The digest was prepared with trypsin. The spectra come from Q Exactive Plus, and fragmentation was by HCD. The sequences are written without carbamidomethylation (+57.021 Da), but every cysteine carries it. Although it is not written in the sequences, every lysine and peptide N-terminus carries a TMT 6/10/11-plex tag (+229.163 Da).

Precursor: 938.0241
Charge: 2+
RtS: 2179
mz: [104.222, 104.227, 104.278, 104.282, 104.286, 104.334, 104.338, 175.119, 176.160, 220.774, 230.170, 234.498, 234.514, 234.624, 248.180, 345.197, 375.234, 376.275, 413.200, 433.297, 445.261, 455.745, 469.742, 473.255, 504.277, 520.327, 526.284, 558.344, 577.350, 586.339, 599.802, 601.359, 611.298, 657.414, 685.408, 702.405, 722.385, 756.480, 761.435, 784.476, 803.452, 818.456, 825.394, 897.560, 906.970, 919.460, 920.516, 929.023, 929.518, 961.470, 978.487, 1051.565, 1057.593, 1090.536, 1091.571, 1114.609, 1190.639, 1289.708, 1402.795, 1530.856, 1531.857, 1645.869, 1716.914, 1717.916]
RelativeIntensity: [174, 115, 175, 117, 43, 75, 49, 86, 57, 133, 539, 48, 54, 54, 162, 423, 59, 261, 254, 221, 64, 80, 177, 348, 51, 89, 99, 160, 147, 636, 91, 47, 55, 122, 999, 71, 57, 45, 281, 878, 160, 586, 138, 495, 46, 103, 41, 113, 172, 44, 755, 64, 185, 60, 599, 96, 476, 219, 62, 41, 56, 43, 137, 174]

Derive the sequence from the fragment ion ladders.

Since the precursor at m/z 938.0241 has charge 2+, its neutral mass is 1874.034 Da.

y series, C-terminal end first, starting from the mass of water plus a proton (19.018):
y1 376.275: +357.257 = K(+229.16)
y2 433.297: +57.022 = G
y3 520.327: +87.030 = S
y4 577.350: +57.023 = G
y6 761.435: +184.085 = a gap that could be P + S
y7 818.456: +57.021 = G
y8 978.487: +160.031 = C(+57.02)
y9 1091.571: +113.084 = L/I
y10 1190.639: +99.068 = V
y11 1289.708: +99.069 = V
y12 1402.795: +113.087 = L/I
y13 1530.856: +128.061 = Q
From the last y ion up to MH+: 344.18 = D with the terminal +229.16

From a start of one proton (1.007), the b ions read from the N-terminal end:
b1 345.197: +344.190 = D with the terminal +229.16
b2 473.255: +128.058 = Q
b3 586.339: +113.084 = L/I
b4 685.408: +99.069 = V
b5 784.476: +99.068 = V
b6 897.560: +113.084 = L/I
b7 1057.593: +160.033 = C(+57.02)
b8 1114.609: +57.016 = G

These singly charged ions give only part of the sequence: DQLVVLCG[184.085]GSGK. Mass does not tell L from I, so L stands for either.

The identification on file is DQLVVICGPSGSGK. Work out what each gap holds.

184.085: PS, 184.085 by calculation
The whole peptide comes to 1874.034 Da, against 1874.034 measured.

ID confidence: secure, 99%
Peak labels: tag ion = 230.170, b1 = 345.197, y1 = 376.275, y2 = 433.297, a2 = 445.261, b2 = 473.255, y3 = 520.327, a3 = 558.344, y4 = 577.350, b3 = 586.339, a4 = 657.414, b4 = 685.408, a5 = 756.480, y6 = 761.435, b5 = 784.476, y7 = 818.456, b6 = 897.560, prec-H2O++ = 929.023, prec-NH3++ = 929.518, y8 = 978.487, b7 = 1057.593, y9 = 1091.571, b8 = 1114.609, y10 = 1190.639, y11 = 1289.708, y12 = 1402.795, y13 = 1530.856, y13 13C = 1531.857